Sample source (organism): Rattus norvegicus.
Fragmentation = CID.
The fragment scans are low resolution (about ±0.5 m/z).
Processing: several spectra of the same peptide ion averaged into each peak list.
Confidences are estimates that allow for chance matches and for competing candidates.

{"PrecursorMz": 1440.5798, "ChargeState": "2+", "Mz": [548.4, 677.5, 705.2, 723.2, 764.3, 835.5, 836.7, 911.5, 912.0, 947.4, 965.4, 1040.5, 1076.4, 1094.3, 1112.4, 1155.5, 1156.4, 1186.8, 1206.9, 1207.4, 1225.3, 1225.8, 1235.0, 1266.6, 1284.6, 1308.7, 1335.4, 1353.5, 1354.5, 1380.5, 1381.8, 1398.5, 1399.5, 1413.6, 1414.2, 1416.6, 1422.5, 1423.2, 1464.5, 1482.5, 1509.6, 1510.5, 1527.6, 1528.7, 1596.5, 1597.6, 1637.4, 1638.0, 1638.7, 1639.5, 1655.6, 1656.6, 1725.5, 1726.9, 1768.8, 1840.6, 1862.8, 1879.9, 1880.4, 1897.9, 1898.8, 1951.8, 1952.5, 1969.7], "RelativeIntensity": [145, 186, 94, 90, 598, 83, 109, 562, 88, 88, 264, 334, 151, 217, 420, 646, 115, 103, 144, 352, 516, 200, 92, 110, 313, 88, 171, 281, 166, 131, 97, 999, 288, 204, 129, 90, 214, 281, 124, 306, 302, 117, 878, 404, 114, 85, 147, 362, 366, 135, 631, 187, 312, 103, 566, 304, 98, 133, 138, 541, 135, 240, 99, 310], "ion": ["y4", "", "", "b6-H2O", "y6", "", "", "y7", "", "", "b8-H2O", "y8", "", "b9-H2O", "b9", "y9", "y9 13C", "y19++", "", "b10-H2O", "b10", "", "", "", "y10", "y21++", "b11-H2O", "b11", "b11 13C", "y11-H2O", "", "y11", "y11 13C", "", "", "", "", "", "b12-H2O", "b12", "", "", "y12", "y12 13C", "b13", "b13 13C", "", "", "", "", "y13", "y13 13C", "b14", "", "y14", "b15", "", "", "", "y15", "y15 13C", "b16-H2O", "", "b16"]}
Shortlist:
* TYEDMTLEELQENEDEFSEEDER: confident, 99%
Elemental formula: C118H174N28O54S
Calculated mass: 2879.1451 Da
Explained intensity: 73%
Cleavages seen: 13 of 22
Protein: Phosducin-like protein 3 (Pdcl3, Q4KLJ8)
Position in protein: 48-70
Species: Rattus norvegicus